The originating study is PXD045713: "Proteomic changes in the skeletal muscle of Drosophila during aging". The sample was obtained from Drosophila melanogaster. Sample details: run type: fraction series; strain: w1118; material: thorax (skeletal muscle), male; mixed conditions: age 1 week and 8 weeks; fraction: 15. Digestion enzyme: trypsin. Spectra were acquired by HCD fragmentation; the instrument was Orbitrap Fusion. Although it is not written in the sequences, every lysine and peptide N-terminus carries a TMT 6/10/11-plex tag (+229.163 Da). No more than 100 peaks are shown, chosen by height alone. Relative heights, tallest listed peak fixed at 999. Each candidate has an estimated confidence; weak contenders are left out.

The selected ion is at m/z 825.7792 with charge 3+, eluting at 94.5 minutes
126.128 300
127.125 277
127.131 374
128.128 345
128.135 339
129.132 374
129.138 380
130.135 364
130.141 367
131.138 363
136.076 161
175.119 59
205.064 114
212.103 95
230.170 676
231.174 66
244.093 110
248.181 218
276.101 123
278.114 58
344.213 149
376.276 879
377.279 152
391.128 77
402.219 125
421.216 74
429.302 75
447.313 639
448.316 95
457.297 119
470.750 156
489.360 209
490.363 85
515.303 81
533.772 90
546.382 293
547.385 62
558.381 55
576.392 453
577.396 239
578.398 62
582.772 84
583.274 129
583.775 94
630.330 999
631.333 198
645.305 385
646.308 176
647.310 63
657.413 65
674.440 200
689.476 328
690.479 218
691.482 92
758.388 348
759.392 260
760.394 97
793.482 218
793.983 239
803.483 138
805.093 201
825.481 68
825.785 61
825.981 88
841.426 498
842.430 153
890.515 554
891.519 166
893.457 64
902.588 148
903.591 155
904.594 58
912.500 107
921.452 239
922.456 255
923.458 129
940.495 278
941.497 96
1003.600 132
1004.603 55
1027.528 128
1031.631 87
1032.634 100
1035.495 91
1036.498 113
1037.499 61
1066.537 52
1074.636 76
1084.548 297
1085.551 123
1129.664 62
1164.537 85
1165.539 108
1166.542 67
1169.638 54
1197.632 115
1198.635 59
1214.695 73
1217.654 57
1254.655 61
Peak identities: y1 +K at 376.28, y2 +A at 447.31, y3 +V at 546.38, y4 +Q at 674.44, y5 +E at 803.48, y6 +S at 890.52, y7 +I at 1003.60, y8 +A at 1074.64, b2 +GD at 402.22, b3 +I at 515.30, b4 +D at 630.33, b6 +PN at 841.43, b7 +V at 940.50, b8 +S at 1027.53, b9 +G at 1084.55, b10 +I at 1197.63, b11 +G at 1254.66, y2-H2O at 429.30, y4-NH3 at 657.41, y10-CH4SO at 1214.70, b9-H2O at 1066.54, a7 at 912.50, a10 at 1169.64, GM[+15.9949] internal at 205.06, PN internal at 212.10, GM[+15.9949]A internal at 276.10, tag ion at 230.17, reporter ion at 126.13, reporter ion at 127.13, reporter ion at 127.13, reporter ion at 128.13, reporter ion at 128.14, reporter ion at 129.13, reporter ion at 129.14, reporter ion at 130.14, reporter ion at 130.14, reporter ion at 131.14, tag ion isotope at 231.17, y1 isotope at 377.28, y2 isotope at 448.32, y3 isotope at 547.39, b4 isotope at 631.33, b6 isotope at 842.43, y6 isotope at 891.52, b7 isotope at 941.50, y7 isotope at 1004.60, b9 isotope at 1085.55, b10 isotope at 1198.64
Top candidate: GDIDPNVSGIGM[+15.9949]AISEQVAK, very strong, 99%
Mods: oxidation on M12
Monoisotopic mass: 2474.3092 Da
Precursor error: +2.6 ppm
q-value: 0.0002
Species: Drosophila melanogaster
Measured neutral mass: 2474.316 Da